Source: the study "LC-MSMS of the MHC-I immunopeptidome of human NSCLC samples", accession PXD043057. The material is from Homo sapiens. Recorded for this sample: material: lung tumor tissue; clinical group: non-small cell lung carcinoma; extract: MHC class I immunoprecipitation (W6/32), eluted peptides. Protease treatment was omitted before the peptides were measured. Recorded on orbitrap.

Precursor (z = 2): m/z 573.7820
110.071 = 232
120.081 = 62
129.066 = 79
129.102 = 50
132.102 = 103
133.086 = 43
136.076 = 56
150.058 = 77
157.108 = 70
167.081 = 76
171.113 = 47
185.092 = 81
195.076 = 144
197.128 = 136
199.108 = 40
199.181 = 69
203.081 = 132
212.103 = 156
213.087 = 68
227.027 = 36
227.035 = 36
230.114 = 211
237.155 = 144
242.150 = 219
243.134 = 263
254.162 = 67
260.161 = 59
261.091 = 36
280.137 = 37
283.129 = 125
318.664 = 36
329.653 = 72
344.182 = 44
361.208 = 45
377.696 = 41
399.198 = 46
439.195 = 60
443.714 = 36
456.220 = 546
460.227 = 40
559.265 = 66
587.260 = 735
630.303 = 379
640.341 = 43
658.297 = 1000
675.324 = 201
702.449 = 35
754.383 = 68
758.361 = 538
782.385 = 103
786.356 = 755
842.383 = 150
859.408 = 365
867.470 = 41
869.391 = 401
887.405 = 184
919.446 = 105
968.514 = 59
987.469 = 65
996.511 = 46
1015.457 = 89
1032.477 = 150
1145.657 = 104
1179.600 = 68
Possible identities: {"RPSDMAQTQL": "high, 99%"}
Modifications: none; Mass error: -0.4 ppm; Cleavages seen: 7 of 9; Source protein: Chromodomain-helicase-DNA-binding protein 9 (CHD9, Q3L8U1); Position in protein: 447-456; Taxon: Homo sapiens; Neutral mass: 1145.549 Da; Order taken from the database: R1-P2, S3-D4
Peak annotations: y1+ = 132.102, y2+ = 260.161, y3+ = 361.208, b2+ = 254.162, b4+ = 456.220, b5+ = 587.260, b6+ = 658.297, b6++ = 329.653, b7+ = 786.356, b8+ = 887.405, b9+ = 1015.457, y2-H2O+ = 242.150, y2-NH3+ = 243.134, y3-NH3+ = 344.182, b4-NH3+ = 439.195, b8-H2O+ = 869.391, a5+ = 559.265, a6+ = 630.303, a7+ = 758.361, a8+ = 859.408, a9+ = 987.469, int PS-H2O = 167.081, int PS = 185.092, int QT-H2O = 212.103, int QT = 230.114